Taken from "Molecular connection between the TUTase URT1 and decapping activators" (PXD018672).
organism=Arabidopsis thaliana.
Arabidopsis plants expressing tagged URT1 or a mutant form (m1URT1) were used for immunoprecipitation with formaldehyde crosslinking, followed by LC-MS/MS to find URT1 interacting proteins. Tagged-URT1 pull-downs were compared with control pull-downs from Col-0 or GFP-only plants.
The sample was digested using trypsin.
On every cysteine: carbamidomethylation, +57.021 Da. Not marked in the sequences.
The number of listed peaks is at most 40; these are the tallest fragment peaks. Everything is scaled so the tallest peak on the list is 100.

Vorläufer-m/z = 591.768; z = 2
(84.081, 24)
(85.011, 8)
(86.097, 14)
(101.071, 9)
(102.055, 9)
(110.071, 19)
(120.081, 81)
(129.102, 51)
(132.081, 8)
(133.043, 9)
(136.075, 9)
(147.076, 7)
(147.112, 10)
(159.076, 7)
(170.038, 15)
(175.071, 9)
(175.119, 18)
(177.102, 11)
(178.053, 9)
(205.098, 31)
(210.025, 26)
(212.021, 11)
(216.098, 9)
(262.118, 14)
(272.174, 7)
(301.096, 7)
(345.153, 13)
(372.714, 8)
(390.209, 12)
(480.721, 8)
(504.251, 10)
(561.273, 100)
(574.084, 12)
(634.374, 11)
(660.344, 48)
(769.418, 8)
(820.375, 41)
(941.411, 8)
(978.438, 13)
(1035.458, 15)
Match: FGGTCVGNSQR
ID confidence: secure, 99%
Alternative assignments: none in contention
Modified residues: only the fixed ones
Explained intensity: 61%
Neutral mass: 1181.521 Da
Ions assigned:
  175.119 y1
  390.209 y3
  504.251 y4
  561.273 y5
  660.344 y6
  820.375 y7
  978.438 y9
  1035.458 y10
  205.098 b2
  262.118 b3
  480.721 y9-H2O++
  345.153 b4-H2O
  177.102 a2
  159.076 internal GT
  216.098 internal SQ
  101.071 Imm-Q
  120.081 Imm-F
  133.043 Imm-C(cam)